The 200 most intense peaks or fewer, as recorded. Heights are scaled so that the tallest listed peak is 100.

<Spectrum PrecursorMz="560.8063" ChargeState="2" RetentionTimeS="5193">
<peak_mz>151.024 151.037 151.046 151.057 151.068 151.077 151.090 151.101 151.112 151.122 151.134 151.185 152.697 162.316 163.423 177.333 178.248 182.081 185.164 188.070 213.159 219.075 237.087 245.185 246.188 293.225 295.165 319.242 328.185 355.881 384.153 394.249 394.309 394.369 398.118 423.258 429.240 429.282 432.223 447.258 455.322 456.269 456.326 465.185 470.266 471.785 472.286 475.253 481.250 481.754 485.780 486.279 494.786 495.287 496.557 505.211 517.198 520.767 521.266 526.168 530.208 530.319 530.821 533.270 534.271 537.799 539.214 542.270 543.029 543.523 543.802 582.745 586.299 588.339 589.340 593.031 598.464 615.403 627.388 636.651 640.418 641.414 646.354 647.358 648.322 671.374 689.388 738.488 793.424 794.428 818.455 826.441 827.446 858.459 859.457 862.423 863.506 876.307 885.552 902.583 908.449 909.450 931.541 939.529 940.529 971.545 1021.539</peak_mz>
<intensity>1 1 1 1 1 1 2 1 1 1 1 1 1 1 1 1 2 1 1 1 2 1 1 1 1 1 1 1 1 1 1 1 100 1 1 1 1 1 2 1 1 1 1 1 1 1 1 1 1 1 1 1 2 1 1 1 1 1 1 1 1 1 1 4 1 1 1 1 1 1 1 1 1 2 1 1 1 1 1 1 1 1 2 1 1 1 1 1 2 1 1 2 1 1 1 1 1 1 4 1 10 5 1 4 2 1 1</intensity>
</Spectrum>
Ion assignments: 182.081 [y1 +Y], 295.165 [y2 +L], 432.223 [y3 +H], 533.270 [y4 +T], 646.354 [y5 +I], 793.424 [y6 +F], 908.449 [y7 +D], 1021.539 [y8 +L], 213.159 [b2 +VL], 328.185 [b3 +D], 475.253 [b4 +F], 588.339 [b5 +I], 689.388 [b6 +T], 826.441 [b7 +H], 939.529 [b8 +L], 470.266 [b8++], 671.374 [b6-H2O], 185.164 [a2], 447.258 [a4], 534.271 [y4 M+1], 589.340 [b5 M+1], 647.358 [y5 M+1], 794.428 [y6 M+1], 827.446 [b7 M+1], 909.450 [y7 M+1], 940.529 [b8 M+1]
Top hit: VLDFITHLY (prob. 0.99)
Formula: C55H81N11O14 | Calculated monoisotopic mass: 1119.5964 Da | Intensity explained: 25% | Bond coverage: 8 of 8 | From protein: Bifunctional coenzyme A synthase (COASY, Q13057) | Protein positions: 64-72 | Precursor neutral mass: 1119.598 Da

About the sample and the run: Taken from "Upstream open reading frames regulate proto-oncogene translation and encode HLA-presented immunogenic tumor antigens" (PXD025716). Taxonomy: Homo sapiens. Recorded for this sample: material: CD34-enriched hematopoietic progenitor cells from mobilized blood; clinical group: benign (no hematological malignancy); extract: HLA class I peptides (W6/32 immunoaffinity); method: nano-LC-MS/MS, Orbitrap Fusion Lumos, CID, positive. Digestion protocol: none (no protease). Acquired with CID fragmentation.